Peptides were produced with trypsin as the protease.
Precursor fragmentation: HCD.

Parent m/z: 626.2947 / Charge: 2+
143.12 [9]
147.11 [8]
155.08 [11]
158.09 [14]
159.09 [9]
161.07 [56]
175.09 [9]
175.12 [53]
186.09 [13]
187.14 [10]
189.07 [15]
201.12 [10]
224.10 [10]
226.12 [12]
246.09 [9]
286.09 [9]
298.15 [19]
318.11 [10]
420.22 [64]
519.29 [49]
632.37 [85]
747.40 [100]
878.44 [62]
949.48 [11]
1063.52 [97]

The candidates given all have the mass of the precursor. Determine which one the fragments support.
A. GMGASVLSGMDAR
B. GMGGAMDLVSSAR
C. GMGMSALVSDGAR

Chosen: B (GMGGAMDLVSSAR). Matching b and y ions: 4 for A, 10 for B and 4 for C.

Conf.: secure
Fragment ions: y1-NH3 (158.09), a2 (161.07), y1 (175.12), internal GGA (186.09), b2 (189.07), b3 (246.09), y4 (420.22), y5 (519.29), y6 (632.37), y7 (747.40), y8 (878.44), y9 (949.48), y11 (1063.52)